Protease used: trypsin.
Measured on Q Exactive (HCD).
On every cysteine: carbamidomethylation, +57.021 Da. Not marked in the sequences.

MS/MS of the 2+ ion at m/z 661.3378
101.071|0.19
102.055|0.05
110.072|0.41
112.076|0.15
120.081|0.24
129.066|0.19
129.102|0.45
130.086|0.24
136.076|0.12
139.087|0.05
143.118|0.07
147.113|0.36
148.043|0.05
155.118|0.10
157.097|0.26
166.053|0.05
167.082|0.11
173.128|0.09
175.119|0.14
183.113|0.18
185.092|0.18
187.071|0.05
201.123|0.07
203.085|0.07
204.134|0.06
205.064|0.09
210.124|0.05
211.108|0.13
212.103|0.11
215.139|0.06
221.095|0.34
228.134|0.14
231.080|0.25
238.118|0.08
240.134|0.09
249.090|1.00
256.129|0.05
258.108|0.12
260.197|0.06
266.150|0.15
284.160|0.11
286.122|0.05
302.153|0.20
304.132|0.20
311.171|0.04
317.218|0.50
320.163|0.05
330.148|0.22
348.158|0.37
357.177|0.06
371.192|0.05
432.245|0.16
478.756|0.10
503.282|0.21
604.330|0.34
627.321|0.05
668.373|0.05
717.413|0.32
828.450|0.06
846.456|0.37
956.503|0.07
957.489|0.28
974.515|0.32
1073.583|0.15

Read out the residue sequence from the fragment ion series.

The 2+ precursor at m/z 661.3378 corresponds to a neutral mass of 1320.661 Da.

y series | from C-terminus | start H2O + H+ (19.018):
y1 147.113: +128.095 = K
y2 260.197: +113.084 = L/I
y3 317.218: +57.021 = G
y4 432.245: +115.027 = D
y5 503.282: +71.037 = A
y6 604.330: +101.048 = T
y7 717.413: +113.083 = L/I
y8 846.456: +129.043 = E
y9 974.515: +128.059 = Q
y10 1073.583: +99.068 = V
Step from the final y ion to the whole peptide (MH+): 248.09 = a gap that fits M(+15.99) + T (order open)

b ladder as read from the N-terminus, with a proton (1.007) as the base:
b2 249.090: +248.083 = a gap that fits M(+15.99) + T (order open)
b3 348.158: +99.068 = V

These singly charged ions give only part of the sequence: [gap 248.083]VQELTADGLK. L = Leu or Ile.

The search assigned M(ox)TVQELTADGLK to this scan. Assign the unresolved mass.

248.083 = M(ox)T (calculated 248.083)
Calculated mass 1320.660 Da; observed 1320.661 Da.

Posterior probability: 99%
Peak annotations:
Imm-Q	101.071
Imm-E	102.055
y1-H2O+	129.102
y1-NH3+	130.086
y1+	147.113
internal TV-CO	173.128
internal TV-H2O	183.113
b2-CH4SO+	185.092
internal AD	187.071
internal TV	201.123
internal LT	215.139
a2+	221.095
internal VQ	228.134
b2-H2O+	231.080
b2+	249.090
internal QE	258.108
y2+	260.197
b3-CH4SO+	284.160
y3+	317.218
a3+	320.163
b3-H2O+	330.148
b3+	348.158
internal VQE	357.177
internal QEL	371.192
y4+	432.245
y9-H2O++	478.756
y5+	503.282
y6+	604.330
y7+	717.413
y8-H2O+	828.450
y8+	846.456
y9-H2O+	956.503
y9-NH3+	957.489
y9+	974.515
y10+	1073.583